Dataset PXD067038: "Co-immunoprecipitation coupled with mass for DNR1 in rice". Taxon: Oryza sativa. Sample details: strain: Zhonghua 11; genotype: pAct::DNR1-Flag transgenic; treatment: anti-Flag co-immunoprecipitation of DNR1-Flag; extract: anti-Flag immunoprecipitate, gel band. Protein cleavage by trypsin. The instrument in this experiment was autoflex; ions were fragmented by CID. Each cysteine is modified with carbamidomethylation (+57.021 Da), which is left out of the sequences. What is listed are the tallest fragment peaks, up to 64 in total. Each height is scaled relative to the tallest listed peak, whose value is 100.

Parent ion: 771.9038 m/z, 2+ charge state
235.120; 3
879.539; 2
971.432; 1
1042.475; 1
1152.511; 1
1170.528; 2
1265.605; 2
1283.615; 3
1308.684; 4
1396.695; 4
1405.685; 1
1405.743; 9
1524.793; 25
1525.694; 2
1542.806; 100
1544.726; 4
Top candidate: HPNEADGLHAQLLK
Conf.: 0.99
PTMs: none; Elemental formula: C67H107N21O21; Theoretical neutral mass: 1541.7950 Da; Precursor mass error: -1.3 ppm; Intensity explained: 80%; Backbone bonds with an ion: 8 of 13; Specificity: one end was not made by the enzyme; Order not shown by the fragments: N3-D6, G7-H9
Ions assigned:
- precursor, 1542.806
- y13, 1405.743
- y12, 1308.684
- b13, 1396.695
- b12, 1283.615
- b2, 235.120
- b11, 1170.528
- y8, 879.539
- b12-H2O, 1265.605
- b9, 971.432
- b11-H2O, 1152.511
- b10, 1042.475